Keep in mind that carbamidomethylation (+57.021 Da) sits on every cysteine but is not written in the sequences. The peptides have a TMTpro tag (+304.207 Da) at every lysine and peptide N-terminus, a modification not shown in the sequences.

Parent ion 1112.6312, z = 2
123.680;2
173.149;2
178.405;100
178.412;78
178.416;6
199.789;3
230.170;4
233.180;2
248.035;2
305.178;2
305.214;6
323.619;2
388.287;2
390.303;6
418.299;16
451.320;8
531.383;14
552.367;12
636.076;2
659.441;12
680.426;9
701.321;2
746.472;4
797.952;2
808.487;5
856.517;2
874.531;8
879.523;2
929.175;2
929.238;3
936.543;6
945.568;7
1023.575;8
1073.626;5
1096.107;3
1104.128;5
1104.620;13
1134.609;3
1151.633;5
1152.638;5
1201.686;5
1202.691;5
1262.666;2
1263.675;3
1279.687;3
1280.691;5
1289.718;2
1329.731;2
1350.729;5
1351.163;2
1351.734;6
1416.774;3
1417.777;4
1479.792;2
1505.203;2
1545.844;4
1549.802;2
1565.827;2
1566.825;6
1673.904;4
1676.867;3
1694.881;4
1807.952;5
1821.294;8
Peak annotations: 451.320 [y1 +K]; 552.367 [y2 +T]; 680.426 [y3 +Q]; 808.487 [y4 +Q]; 879.523 [y5 +A]; 936.543 [y6 +G]; 1023.575 [y7 +S]; 1151.633 [y8 +Q]; 1279.687 [y9 +Q]; 1350.729 [y10 +A]; 1565.827 [y12 +SQ]; 418.299 [b1 +L]; 531.383 [b2 +L]; 659.441 [b3 +Q]; 746.472 [b4 +S]; 874.531 [b5 +Q]; 945.568 [b6 +A]; 1073.626 [b7 +Q]; 1201.686 [b8 +Q]; 1416.774 [b11 +SGA]; 1134.609 [y8-NH3]; 1262.666 [y9-NH3]; 1676.867 [y13-NH3]; 856.517 [b5-H2O]; 390.303 [a1]; 305.214 [cleaved tag]; 1152.638 [y8 isotope]; 1202.691 [b8 isotope]; 1263.675 [y9-NH3 isotope]; 1351.734 [y10 isotope]; 1417.777 [b11 isotope]
Sequences that fit: {"LLQSQAQQSGAQQTK": 0.99}
Molecular formula: C82[13C]14H164N24[15N]4O31
Calculated monoisotopic mass: 2223.2468 Da
Share of listed intensity explained: 39%
Backbone bonds with an ion: 14 of 14
Organism: Homo sapiens
Observed mass: 2223.248 Da
Residues whose order the peaks leave open: none

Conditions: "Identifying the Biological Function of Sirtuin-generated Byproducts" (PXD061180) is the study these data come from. Sample origin: Homo sapiens. Experimental condition: strain: HCT116; material: cell lysate; extract: soluble fraction after 48-58 °C heat gradient; multiplexed treatments: water control, O-acetyl-ADP-ribose, ADP-ribose, nicotinamide, NAD, AMP (1 mM each). Digestion enzyme: trypsin. Data were collected with HCD fragmentation on Orbitrap Fusion Lumos.